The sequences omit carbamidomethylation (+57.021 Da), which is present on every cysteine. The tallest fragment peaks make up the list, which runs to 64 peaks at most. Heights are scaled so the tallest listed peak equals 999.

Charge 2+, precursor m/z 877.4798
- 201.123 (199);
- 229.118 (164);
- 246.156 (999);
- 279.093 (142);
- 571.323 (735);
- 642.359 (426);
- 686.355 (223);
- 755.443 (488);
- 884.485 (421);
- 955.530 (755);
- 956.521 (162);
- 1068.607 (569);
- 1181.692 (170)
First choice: DLVNMLLAELAPLDAR (confident, 99%)
Mods: none
Matched intensity: 94%
Bonds covered: 9 of 15
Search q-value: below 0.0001
Protein match: Uncharacterized protein (SPO3322, Q5LN90)
Protein's organism: Ruegeria pomeroyi
Order taken from the database: D1-L2, V3-M5, P12-D14, A15-R16
Fragment matches: 246.156 y2 +AR | 571.323 y5 +PLD | 642.359 y6 +A | 755.443 y7 +L | 884.485 y8 +E | 955.530 y9 +A | 1068.607 y10 +L | 1181.692 y11 +L | 229.118 b2 +DL | 686.355 b6 | 201.123 a2

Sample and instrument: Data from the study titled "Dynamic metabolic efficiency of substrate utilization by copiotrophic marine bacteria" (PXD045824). Species listed for the study: Alteromonas macleodii and Ruegeria pomeroyi DSS-3. Conditions of this sample: strain: DSS-3; material: cells; medium: acetate. Digestion was done with trypsin. Mass spectrometer: Orbitrap Fusion.